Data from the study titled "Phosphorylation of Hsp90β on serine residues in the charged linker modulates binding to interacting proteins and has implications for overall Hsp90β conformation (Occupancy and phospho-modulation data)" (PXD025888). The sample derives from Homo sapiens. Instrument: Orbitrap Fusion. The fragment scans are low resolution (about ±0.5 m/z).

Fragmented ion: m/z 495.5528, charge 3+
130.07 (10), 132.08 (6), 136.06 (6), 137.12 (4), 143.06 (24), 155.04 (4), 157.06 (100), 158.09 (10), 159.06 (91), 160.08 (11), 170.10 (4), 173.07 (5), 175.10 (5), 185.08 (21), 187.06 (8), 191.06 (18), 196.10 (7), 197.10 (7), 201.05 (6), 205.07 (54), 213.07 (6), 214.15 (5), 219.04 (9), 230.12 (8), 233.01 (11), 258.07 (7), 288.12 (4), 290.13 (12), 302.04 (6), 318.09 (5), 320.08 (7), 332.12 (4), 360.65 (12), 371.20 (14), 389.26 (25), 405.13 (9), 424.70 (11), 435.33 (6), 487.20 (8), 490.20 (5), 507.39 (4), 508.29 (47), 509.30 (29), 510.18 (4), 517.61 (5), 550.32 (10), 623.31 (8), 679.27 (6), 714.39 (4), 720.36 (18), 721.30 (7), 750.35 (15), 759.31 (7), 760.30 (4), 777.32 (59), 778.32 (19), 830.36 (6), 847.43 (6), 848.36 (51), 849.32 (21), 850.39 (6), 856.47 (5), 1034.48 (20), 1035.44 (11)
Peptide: TMSMWAGPDHWR[Label:13C(6)15N(4)]
Match confidence: 99%
Other possibilities: -
PTMs: a heavy SILAC label on R12
Error: +0.1 ppm
Cleavages seen: 10 of 11
Protein match: Condensin complex subunit 2 (NCAPH, Q15003)
Position in protein: 435-446
Protein's organism: Homo sapiens
Measured neutral mass: 1483.637 Da
Residues whose order the peaks leave open: T1-M2
Labelled peaks:
130.07 10 ?
132.08 6 ?
136.06 6 ?
137.12 4 ?
143.06 24 ?
155.04 4 ?
157.06 100 ?
158.09 10 ?
159.06 91 Imm-W
160.08 11 ?
170.10 4 ?
173.07 5 ?
175.10 5 ?
185.08 21 y1
187.06 8 ?
191.06 18 ?
196.10 7 ?
197.10 7 ?
201.05 6 ?
205.07 54 a2
213.07 6 ?
214.15 5 ?
219.04 9 ?
230.12 8 ?
233.01 11 b2
258.07 7 ?
288.12 4 ?
290.13 12 ?
302.04 6 b3-H2O
318.09 5 ?
320.08 7 b3
332.12 4 ?
360.65 12 y5++
371.20 14 y2
389.26 25 y6++ or y9+++
405.13 9 ?
424.70 11 y7++
435.33 6 ?
487.20 8 ?
490.20 5 y3-H2O
507.39 4 ?
508.29 47 y3
509.30 29 ?
510.18 4 ?
517.61 5 ?
550.32 10 ?
623.31 8 y4
679.27 6 ?
714.39 4 ?
720.36 18 y5
721.30 7 y5 iso1
750.35 15 ?
759.31 7 y6-H2O
760.30 4 ?
777.32 59 y6
778.32 19 y6 iso1
830.36 6 y7-H2O
847.43 6 ?
848.36 51 y7
849.32 21 y7 iso1
850.39 6 ?
856.47 5 ?
1034.48 20 y8
1035.44 11 y8 iso1